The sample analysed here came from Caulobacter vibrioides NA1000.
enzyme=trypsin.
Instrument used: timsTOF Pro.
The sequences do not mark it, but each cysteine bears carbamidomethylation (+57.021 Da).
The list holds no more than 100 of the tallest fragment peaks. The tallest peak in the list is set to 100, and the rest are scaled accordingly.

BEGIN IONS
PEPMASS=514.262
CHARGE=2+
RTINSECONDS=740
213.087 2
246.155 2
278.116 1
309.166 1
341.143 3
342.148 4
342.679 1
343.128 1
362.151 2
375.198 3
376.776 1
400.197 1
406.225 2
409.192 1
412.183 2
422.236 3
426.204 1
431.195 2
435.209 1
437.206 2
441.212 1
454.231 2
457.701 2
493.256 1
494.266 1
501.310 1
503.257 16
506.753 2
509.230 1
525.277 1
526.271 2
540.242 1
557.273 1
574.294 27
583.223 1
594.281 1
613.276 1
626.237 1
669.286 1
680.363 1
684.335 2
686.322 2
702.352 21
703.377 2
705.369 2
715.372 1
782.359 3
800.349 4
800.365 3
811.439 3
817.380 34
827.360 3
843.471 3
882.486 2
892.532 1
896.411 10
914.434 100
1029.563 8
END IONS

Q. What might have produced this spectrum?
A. LPDQAQEAR
Est. probability: 99%

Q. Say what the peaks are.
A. 914.434 y(8), 817.380 y(7), 574.294 y(5), 702.352 y(6), 503.257 y(4), 896.411 y(8)-H2O, 800.349 y(7)-NH3, 782.359 b(7), 375.198 y(3), 341.143 internal PDQ, 412.183 internal PDQA, 437.206 b(4)-NH3, 246.155 y(2), 684.335 y(6)-H2O, 213.087 internal PD, 454.231 b(4), 540.242 internal PDQAQ, 342.679 y(6)-H2O++, 409.192 y(7)++, 669.286 internal PDQAQE, 557.273 y(5)-NH3

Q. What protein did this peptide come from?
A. Cytochrome c-type biogenesis protein (CCNA_02847, A0A0H3CAV2), residues 27 to 35.